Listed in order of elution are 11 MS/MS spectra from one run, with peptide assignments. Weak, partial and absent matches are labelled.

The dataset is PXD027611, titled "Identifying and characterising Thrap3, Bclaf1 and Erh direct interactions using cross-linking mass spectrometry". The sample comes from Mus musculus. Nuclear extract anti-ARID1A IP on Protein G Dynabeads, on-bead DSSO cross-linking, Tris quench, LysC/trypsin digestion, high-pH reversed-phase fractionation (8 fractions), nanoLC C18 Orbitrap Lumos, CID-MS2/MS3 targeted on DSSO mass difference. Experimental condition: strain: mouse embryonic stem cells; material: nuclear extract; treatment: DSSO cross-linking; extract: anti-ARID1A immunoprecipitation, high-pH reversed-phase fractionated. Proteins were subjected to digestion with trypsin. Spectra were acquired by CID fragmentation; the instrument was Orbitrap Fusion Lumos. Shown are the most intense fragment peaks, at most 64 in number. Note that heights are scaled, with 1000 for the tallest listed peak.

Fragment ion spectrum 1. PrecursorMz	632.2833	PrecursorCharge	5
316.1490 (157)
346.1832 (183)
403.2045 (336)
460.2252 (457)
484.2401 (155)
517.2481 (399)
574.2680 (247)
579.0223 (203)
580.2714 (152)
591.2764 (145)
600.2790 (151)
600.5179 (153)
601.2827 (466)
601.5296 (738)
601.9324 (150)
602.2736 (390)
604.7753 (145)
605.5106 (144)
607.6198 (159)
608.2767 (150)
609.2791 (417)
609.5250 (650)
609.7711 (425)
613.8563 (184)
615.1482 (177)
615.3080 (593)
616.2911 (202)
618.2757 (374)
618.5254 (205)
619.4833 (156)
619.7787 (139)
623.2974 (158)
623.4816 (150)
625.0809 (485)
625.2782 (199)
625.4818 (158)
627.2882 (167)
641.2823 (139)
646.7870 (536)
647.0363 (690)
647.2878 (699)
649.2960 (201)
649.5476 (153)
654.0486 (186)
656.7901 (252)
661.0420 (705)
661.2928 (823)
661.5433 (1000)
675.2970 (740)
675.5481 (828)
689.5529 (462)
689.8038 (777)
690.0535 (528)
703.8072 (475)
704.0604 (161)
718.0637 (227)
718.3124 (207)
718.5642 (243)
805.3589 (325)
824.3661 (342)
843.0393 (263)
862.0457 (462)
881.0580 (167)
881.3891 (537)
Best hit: RAHT[Phospho]PTPGIYM[Oxidation]GRPTHSGGGGGGGGGGGGGGGGGGR (confidence 0.30) / RAHT[Phospho]PTP[Oxidation]GIYMGRPTHSGGGGGGGGGGGGGGGGGGR (confidence 0.25) / RAHTPT[Phospho]PGIYM[Oxidation]GRPTHSGGGGGGGGGGGGGGGGGGR (confidence 0.20)
These differ only in where the modification sits.
Explained peaks, taking the likeliest candidate: 316.1490 -> y9++; 346.1832 -> y4; 403.2045 -> y5; 460.2252 -> y6; 517.2481 -> y7; 574.2680 -> y8; 619.4833 -> precursor-CH4SO^5; 661.2928 -> b11++; 689.8038 -> b12++; 805.3589 -> y30+++; 843.0393 -> b27+++; 862.0457 -> b28+++; 881.0580 -> b29+++; 881.3891 -> y24-H2O++

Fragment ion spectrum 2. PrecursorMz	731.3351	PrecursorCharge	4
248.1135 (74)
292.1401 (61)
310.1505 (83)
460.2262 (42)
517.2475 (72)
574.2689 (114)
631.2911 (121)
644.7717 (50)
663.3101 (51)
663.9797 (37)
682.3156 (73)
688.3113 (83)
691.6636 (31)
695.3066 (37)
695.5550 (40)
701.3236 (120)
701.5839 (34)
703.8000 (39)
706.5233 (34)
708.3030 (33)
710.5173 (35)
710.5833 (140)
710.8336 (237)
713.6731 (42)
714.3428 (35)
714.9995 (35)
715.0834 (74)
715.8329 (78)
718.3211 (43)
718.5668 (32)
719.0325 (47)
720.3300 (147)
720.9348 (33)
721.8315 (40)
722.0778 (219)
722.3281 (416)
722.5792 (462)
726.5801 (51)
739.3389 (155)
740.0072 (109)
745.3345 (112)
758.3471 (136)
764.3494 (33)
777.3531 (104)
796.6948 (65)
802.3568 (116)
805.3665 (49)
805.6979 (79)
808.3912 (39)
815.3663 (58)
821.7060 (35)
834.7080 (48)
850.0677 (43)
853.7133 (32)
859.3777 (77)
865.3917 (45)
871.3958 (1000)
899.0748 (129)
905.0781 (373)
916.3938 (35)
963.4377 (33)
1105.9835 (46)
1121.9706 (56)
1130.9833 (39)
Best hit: AHTPTPGIYM[Oxidation]GRPTHSGGGGGGGGGGGGGGGGGGR via the M+1 peak (confidence 0.50) / AHTPTP[Oxidation]GIYMGRPTHSGGGGGGGGGGGGGGGGGGR via the M+1 peak (confidence 0.30)
These differ only in where the modification sits.
Protein: Transformer-2 protein homolog alpha (Tra2a, E9QP00)
Explained peaks, taking the likeliest candidate: 292.1401 -> b3-H2O; 310.1505 -> b3; 460.2262 -> y6; 517.2475 -> y7; 574.2689 -> y8; 631.2911 -> y9; 644.7717 -> y20++; 688.3113 -> y10; 715.0834 -> precursor-CH4SO++++; 726.5801 -> precursor-H2O++++; 745.3345 -> y11; 764.3494 -> b26+++; 802.3568 -> y12; 805.3665 -> y30+++; 805.6979 -> y30+++ isotope; 808.3912 -> b15-H2O++; 859.3777 -> y13; 871.3958 -> y32+++; 905.0781 -> y33+++; 916.3938 -> y14

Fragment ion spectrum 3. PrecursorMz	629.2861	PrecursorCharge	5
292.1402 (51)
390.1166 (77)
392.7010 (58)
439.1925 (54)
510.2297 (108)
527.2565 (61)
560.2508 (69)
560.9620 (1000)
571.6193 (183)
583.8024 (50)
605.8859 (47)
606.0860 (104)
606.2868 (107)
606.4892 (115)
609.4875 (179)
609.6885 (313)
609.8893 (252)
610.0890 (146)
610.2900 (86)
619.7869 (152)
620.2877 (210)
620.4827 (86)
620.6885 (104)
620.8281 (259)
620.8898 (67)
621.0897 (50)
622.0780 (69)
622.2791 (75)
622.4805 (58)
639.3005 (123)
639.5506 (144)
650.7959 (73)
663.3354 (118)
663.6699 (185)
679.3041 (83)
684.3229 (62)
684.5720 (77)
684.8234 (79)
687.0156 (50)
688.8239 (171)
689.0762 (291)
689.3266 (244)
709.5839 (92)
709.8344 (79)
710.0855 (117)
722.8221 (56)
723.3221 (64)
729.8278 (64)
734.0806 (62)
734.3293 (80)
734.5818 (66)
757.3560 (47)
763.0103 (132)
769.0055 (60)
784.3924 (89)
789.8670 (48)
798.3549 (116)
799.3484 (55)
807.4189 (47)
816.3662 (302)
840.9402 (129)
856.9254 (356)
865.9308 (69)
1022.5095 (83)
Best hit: AHT[Phospho]PTPGIYMGRPTHSGGGGGGGGGGGGGGGGGGRR via the M+1 peak (confidence 0.50)
Explained peaks: 292.1402 -> b3-H3PO4; 390.1166 -> b3; 609.4875 -> precursor-H3PO4^5; 609.6885 -> precursor-H3PO4^5 isotope; 609.8893 -> precursor-H3PO4^5 2nd isotope; 610.0890 -> precursor-H3PO4^5 3rd isotope; 622.2791 -> y18++; 650.7959 -> y19++; 679.3041 -> y20++; 722.8221 -> y21++; 723.3221 -> y21++ isotope; 763.0103 -> y28+++

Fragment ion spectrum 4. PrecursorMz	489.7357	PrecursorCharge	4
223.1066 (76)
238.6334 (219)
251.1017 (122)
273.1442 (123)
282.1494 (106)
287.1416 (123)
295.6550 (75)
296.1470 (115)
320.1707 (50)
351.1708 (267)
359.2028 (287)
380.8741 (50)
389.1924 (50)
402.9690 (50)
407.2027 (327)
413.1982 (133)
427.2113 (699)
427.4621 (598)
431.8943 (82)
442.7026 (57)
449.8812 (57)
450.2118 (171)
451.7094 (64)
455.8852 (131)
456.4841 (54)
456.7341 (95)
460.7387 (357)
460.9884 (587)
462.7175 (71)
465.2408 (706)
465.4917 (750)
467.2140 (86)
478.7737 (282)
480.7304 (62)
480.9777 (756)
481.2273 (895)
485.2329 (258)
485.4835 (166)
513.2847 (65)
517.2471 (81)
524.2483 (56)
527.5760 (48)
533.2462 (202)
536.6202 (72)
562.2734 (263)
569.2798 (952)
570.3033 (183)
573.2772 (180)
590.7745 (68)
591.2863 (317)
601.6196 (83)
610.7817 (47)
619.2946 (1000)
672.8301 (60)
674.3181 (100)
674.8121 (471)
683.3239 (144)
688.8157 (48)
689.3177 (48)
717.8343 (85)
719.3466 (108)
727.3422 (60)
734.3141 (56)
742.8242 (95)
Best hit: RYSPSQNS[Phospho]PIHHIPSR (confidence 0.99)
PTMs: phosphorylation on S8 | Error: -1.3 ppm | Share of listed intensity explained: 52% | Protein: Bcl-2-associated transcription factor 1 (Bclaf1, Q8K019)
Explained peaks: 223.1066 -> int. YS-CO; 251.1017 -> int. YS; 287.1416 -> b5-H2O++; 296.1470 -> b5++; 320.1707 -> b2; 351.1708 -> b6-H2O++; 359.2028 -> y3; 389.1924 -> b3-H2O; 407.2027 -> b3; 413.1982 -> y10+++; 451.7094 -> b8-H3PO4++; 455.8852 -> y11+++; 465.2408 -> precursor-H3PO4++++; 465.4917 -> precursor-H3PO4++++ isotope; 478.7737 -> y8++; 485.2329 -> precursor-H2O++++; 485.4835 -> precursor-NH3++++; 513.2847 -> y9-H3PO4++; 517.2471 -> y13+++; 533.2462 -> b13+++; 562.2734 -> y9++; 570.3033 -> y10-H3PO4++; 573.2772 -> b5-H2O; 591.2863 -> b5; 610.7817 -> y10-NH3++; 619.2946 -> y10++; 674.3181 -> y11-H2O++; 674.8121 -> y11-NH3++; 683.3239 -> y11++; 717.8343 -> y12-H2O++; 719.3466 -> b6; 734.3141 -> b12-NH3++; 742.8242 -> b12++

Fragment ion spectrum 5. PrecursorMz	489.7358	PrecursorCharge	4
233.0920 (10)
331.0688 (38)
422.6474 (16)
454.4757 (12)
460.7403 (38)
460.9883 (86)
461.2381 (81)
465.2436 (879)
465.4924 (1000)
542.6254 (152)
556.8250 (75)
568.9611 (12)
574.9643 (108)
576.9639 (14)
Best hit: unknown

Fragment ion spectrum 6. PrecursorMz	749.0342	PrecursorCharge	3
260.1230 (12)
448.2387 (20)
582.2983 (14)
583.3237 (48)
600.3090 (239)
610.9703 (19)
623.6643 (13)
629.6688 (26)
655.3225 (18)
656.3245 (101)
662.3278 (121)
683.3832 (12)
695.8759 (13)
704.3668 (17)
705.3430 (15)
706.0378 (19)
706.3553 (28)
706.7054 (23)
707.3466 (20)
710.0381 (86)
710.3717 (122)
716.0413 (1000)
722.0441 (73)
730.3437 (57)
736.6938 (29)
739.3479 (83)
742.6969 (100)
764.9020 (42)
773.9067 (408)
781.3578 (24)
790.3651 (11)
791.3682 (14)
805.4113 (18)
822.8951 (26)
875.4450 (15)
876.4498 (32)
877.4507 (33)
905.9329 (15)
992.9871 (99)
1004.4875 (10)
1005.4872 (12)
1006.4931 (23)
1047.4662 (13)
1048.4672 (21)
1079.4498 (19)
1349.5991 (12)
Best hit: GNLELRPGATRPGASS[Phospho]PSRPGS via the M+1 peak (confidence 0.85)
PTMs: phosphorylation on S16 | Share of listed intensity explained: 64% | Protein: CDK5 regulatory subunit-associated protein 2 (Cdk5rap2, Q8K389)
Explained peaks: 260.1230 -> y3; 582.2983 -> y6-H2O; 583.3237 -> b11++; 600.3090 -> y6; 683.3832 -> b6; 695.8759 -> b14++; 716.0413 -> precursor-H3PO4+++; 742.6969 -> precursor-H2O+++; 773.9067 -> b16-H3PO4++; 781.3578 -> y16++; 822.8951 -> b16++; 905.9329 -> b18-H2O++; 992.9871 -> b19++; 1079.4498 -> y11

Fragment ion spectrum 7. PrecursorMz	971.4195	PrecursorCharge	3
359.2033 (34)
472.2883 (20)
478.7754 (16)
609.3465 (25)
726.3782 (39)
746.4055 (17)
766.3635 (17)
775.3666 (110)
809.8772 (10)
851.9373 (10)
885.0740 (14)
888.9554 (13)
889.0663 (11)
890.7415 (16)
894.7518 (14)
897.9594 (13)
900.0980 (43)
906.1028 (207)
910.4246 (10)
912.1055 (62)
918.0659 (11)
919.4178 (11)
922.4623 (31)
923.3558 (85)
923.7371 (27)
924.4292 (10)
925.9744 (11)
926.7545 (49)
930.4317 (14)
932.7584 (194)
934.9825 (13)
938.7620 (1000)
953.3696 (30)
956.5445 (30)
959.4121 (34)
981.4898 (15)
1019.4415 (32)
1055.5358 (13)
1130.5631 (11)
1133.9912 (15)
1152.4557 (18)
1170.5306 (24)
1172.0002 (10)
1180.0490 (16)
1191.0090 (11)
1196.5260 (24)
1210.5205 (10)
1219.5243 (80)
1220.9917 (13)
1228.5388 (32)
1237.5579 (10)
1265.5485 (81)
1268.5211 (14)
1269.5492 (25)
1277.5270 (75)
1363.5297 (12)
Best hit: SGSGSVGNGSSRYS[Phospho]PSQNS[Phospho]PIHHIPSR (confidence 0.65) / SGSGSVGNGSSRYS[Phospho]PS[Phospho]QNSPIHHIPSR (confidence 0.20)
These differ only in where the modification sits.
Protein: Bcl-2-associated transcription factor 1 (Bclaf1, Q8K019)
Explained peaks, taking the likeliest candidate: 359.2033 -> y3; 472.2883 -> y4; 478.7754 -> y8++; 609.3465 -> y5; 726.3782 -> y13-H3PO4++; 746.4055 -> y6; 766.3635 -> y13-H2O++; 775.3666 -> y13++; 809.8772 -> y14-H3PO4++; 938.7620 -> precursor-H3PO4+++; 956.5445 -> y8; 1133.9912 -> y19++; 1152.4557 -> b22++; 1170.5306 -> y21-H3PO4++; 1172.0002 -> b23-H3PO4++; 1191.0090 -> y20++; 1196.5260 -> b13; 1210.5205 -> y21-H2O++; 1219.5243 -> y21++; 1220.9917 -> b23++; 1228.5388 -> b24-H3PO4++; 1265.5485 -> b14-H3PO4; 1268.5211 -> b24-H2O++; 1277.5270 -> b24++; 1363.5297 -> b14

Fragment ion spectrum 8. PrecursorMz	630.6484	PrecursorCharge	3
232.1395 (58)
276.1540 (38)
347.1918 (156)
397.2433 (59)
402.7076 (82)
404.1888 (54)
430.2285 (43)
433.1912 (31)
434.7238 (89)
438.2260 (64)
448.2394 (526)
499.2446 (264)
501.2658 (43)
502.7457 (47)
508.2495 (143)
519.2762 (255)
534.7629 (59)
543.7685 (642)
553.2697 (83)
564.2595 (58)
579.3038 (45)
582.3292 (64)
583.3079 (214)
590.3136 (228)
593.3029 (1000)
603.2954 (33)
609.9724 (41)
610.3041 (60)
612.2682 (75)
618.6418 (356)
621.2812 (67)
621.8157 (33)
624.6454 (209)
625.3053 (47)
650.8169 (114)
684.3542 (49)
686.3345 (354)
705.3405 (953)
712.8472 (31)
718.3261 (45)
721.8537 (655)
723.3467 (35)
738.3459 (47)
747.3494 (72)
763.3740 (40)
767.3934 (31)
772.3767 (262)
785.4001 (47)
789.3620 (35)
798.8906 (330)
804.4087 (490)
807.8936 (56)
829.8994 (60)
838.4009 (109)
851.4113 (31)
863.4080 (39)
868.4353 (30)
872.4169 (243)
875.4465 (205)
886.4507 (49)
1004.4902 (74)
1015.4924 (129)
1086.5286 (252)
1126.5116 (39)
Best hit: no peptide assigned

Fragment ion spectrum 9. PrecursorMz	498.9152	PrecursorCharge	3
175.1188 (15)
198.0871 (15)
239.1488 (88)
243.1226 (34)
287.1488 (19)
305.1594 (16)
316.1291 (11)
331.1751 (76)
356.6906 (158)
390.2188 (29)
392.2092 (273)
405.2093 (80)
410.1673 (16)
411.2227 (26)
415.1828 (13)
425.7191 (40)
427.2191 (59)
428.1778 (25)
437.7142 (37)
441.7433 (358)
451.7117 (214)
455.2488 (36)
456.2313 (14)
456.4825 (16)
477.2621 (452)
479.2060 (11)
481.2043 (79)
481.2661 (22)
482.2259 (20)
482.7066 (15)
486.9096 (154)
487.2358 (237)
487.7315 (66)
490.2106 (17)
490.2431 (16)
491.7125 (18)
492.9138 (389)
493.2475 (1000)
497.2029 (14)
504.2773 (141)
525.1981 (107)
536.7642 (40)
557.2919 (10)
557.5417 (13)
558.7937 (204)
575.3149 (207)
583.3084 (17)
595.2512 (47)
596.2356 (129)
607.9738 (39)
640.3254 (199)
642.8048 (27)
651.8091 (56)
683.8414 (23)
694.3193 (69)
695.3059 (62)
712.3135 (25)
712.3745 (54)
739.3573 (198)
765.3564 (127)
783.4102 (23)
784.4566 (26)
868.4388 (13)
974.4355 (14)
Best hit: QSYYAVAHAVTER (confidence 0.99)
PTMs: none | Error: -1.7 ppm | Share of listed intensity explained: 58% | Protein: SWI/SNF-related matrix-associated actin-dependent regulator of chromatin subfamily A member 4 (Smarca4, Q3TKT4)
Explained peaks: 175.1188 -> y1; 198.0871 -> b2-H2O; 356.6906 -> y6++; 392.2092 -> y7++; 405.2093 -> y3; 427.2191 -> y11+++; 441.7433 -> y8++; 451.7117 -> b8-H2O++; 456.2313 -> y12+++; 477.2621 -> y9++; 492.9138 -> precursor-H2O+++; 504.2773 -> y4; 525.1981 -> b4-NH3; 536.7642 -> b10-H2O++; 558.7937 -> y10++; 575.3149 -> y5; 595.2512 -> b5-H2O; 596.2356 -> b5-NH3; 640.3254 -> y11++; 651.8091 -> b12-H2O++; 683.8414 -> y12++; 694.3193 -> b6-H2O; 695.3059 -> b6-NH3; 712.3745 -> y6; 765.3564 -> b7-H2O; 783.4102 -> y7; 974.4355 -> b9-NH3

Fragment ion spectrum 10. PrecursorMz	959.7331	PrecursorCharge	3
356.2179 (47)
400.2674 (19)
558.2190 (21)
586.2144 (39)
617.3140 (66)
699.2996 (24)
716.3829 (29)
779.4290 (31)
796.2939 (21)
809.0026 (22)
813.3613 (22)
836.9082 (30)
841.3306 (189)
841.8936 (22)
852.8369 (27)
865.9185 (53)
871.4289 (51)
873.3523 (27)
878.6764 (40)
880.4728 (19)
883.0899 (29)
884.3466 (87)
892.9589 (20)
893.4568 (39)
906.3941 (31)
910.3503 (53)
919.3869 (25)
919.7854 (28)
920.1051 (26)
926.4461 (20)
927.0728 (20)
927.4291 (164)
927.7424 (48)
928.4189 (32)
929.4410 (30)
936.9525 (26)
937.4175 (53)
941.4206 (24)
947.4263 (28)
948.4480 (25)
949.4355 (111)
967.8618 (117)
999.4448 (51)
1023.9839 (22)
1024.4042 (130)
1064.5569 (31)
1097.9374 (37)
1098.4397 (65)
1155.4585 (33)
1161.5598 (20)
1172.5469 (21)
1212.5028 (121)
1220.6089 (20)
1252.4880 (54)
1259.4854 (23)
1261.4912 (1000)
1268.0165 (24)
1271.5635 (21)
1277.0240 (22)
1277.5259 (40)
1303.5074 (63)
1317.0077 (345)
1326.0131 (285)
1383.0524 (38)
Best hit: IIEPDDFLDDLDDEDYEEDT[Phospho]PKR (confidence 0.70) / IIEPDDFLDDLDDEDY[Phospho]EEDTPKR (confidence 0.05)
These differ only in where the modification sits.
Explained peaks, taking the likeliest candidate: 356.2179 -> b3; 400.2674 -> y3; 796.2939 -> y12++; 841.3306 -> y20+++; 852.8369 -> y13++; 884.3466 -> y21+++; 910.3503 -> y14++; 927.0728 -> precursor-H3PO4+++; 967.8618 -> y15++; 1024.4042 -> y16++; 1097.9374 -> y17++; 1098.4397 -> y17++ isotope; 1155.4585 -> y18++; 1212.5028 -> y20-H3PO4++; 1252.4880 -> y20-H2O++; 1261.4912 -> y20++; 1277.0240 -> y21-H3PO4++; 1277.5259 -> y21-H3PO4++ isotope; 1317.0077 -> y21-H2O++; 1326.0131 -> y21++

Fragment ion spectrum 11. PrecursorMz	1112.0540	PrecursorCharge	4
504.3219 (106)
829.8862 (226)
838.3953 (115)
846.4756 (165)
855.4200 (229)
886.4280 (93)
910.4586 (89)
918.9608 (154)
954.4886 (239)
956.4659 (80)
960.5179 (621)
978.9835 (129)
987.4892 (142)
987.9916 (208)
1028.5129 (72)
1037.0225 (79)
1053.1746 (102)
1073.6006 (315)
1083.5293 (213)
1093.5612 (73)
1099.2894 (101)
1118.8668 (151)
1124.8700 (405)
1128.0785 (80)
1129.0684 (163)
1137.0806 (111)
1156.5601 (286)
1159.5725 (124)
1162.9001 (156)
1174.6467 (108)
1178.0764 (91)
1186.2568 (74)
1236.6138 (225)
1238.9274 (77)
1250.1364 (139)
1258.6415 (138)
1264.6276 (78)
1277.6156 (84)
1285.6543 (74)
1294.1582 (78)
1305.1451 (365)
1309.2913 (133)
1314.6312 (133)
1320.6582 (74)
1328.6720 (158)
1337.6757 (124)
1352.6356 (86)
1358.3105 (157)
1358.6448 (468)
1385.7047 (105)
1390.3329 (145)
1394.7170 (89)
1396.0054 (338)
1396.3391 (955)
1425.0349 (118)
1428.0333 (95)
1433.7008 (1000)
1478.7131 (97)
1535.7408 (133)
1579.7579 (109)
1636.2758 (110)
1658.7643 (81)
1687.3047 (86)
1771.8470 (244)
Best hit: LGEDNINVVEGNEQFISAS[Formyl]KSIVHPSYNSNTLNNDIMLIK (confidence 0.70) / LGEDNINVVEGNEQFISASKS[Formyl]IVHPSYNSNTLNNDIMLIK (confidence 0.10) / LGEDNINVVEGNEQFISASK[Formyl]SIVHPSYNSNTLNNDIMLIK (confidence 0.05)
These differ only in where the modification sits.
Protein: Serine protease 1 (PRSS1, P00760)
Explained peaks, taking the likeliest candidate: 504.3219 -> y4; 838.3953 -> b8-NH3; 846.4756 -> y7; 855.4200 -> b8; 918.9608 -> y16++; 954.4886 -> b9; 960.5179 -> y8; 978.9835 -> y17-NH3++; 987.4892 -> y17++; 987.9916 -> y17++ isotope; 1028.5129 -> y18-NH3++; 1037.0225 -> y18++; 1053.1746 -> b29+++; 1073.6006 -> y9; 1083.5293 -> b10; 1093.5612 -> y19++; 1124.8700 -> b31+++; 1128.0785 -> y20-H2O++; 1137.0806 -> y20++; 1174.6467 -> y10; 1178.0764 -> b22-H2O++; 1236.6138 -> b23++; 1250.1364 -> y22-NH3++; 1258.6415 -> y22++; 1285.6543 -> y23-NH3++; 1294.1582 -> y23++; 1305.1451 -> b24++; 1314.6312 -> b36+++; 1328.6720 -> y24-H2O++; 1337.6757 -> y24++; 1358.3105 -> b37+++; 1358.6448 -> b37+++ isotope; 1385.7047 -> y25-NH3++; 1396.0054 -> b38+++; 1396.3391 -> b38+++ isotope; 1433.7008 -> b39+++; 1478.7131 -> b27++; 1535.7408 -> b28++; 1636.2758 -> b30++; 1658.7643 -> b15; 1771.8470 -> b16